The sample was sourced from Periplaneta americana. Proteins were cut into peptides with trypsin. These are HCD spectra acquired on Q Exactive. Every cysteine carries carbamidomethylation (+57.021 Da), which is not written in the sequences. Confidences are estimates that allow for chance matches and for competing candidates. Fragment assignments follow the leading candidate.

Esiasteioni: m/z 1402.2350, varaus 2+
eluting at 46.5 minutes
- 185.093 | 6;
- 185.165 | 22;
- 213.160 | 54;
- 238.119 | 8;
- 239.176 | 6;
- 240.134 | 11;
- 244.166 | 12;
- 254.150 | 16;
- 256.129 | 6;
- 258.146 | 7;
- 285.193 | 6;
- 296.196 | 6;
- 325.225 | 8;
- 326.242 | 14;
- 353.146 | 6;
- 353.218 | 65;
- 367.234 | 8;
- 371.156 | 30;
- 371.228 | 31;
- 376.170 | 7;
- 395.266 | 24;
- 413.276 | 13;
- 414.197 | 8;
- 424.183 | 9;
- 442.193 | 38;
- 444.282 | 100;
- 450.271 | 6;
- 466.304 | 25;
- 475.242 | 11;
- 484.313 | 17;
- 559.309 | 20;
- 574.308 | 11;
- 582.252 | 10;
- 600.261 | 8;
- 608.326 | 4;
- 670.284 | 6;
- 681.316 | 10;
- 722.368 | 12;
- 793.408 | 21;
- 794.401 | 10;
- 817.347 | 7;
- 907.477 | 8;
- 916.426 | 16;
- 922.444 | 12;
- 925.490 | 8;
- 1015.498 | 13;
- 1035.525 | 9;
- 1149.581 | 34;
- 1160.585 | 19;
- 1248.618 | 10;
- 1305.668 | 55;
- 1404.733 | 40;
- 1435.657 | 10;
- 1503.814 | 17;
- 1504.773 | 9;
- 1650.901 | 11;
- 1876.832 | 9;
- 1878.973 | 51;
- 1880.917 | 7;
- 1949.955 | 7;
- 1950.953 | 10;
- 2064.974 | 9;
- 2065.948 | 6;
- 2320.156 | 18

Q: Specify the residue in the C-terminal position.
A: K, lysine.

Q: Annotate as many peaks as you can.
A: 444.282 y4 | 559.309 y5 +D | 722.368 y6 +Y | 793.408 y7 +A | 922.444 y8 +E | 1035.525 y9 +L | 1149.581 y10 +N | 1305.668 y12 +GV | 1404.733 y13 +V | 1503.814 y14 +V | 1878.973 y17 +PMF | 2320.156 y22 | 1160.585 y22++ | 213.160 b2 +VI | 326.242 b3 +I | 413.276 b4 +S | 484.313 b5 +A | 925.490 b10 | 395.266 b4-H2O | 466.304 b5-H2O | 907.477 b10-H2O | 185.165 a2 | 185.093 internal-PS | 238.119 internal-SAP-H2O | 256.129 internal-SAP | 371.156 internal-PSAD | 376.170 internal-PMF | 442.193 internal-PSADA | 574.308 internal-PMFVV

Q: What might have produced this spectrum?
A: VIISAPSADAPMFVVGVNLEAYDPSLK
Assignment confidence: confident, 99%
Also possible: none

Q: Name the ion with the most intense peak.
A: Ion y4 is the peak at m/z 444.282: the last 4 residues (PSLK), charge 1+.

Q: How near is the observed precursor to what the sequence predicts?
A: Using the theoretical m/z of 1402.2330, one obtains an error of +1.5 ppm.